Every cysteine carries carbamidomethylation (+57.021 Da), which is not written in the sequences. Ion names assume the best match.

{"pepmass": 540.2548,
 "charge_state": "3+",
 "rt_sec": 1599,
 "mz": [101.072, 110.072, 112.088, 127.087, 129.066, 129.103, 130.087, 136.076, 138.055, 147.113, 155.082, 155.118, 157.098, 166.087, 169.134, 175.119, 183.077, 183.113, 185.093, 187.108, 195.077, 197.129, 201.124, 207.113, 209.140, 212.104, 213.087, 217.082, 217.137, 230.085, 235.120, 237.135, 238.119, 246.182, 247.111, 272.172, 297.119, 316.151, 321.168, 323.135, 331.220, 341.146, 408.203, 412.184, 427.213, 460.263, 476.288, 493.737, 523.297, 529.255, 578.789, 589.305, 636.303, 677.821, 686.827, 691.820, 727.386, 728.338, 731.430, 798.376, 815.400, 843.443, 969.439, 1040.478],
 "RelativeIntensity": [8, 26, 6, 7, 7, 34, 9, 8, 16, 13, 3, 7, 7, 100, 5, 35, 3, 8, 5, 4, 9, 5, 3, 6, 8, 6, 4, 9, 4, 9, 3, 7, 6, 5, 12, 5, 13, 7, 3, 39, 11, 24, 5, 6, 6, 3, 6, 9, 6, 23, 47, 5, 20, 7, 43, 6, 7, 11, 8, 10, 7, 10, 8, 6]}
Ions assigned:
immonium R-NH3	112.088
y1	175.119
b2-CH4SO	183.113
b2	247.111
int TDV	316.151
int NPE-H2O	323.135
y2	331.220
int NPE	341.146
y6 2+	408.203
y3	460.263
y8 2+	493.737
y9 2+	529.255
y10 2+	578.789
y4	589.305
y11 2+	636.303
y12-H2O 2+	677.821
y12 2+	686.827
y6-NH3	798.376
y6	815.400
y8-NH3	969.439
y9-NH3	1040.478
Best candidate: VM(ox)TDVAGNPEEERR (0.99)
Chemical formula: C64H107N21O26S | Calculated monoisotopic mass: 1617.7417 Da | Bond coverage: 10 of 13 | From protein: SWI/SNF-related matrix-associated actin-dependent regulator of chromatin subfamily D member 3 (SMARCD3, Q6STE5) | Location: 433-446 | Taxon: Homo sapiens | Order taken from the database: V1-M2, G7-N8, P9-E10

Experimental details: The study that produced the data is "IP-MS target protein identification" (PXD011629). Conditions of this sample: material: SDS-PAGE gel band of immunoprecipitate; treatment: immunoprecipitation with monoclonal antibody; extract: antibody pull-down, in-gel digest. Digested with trypsin. Acquired with HCD fragmentation.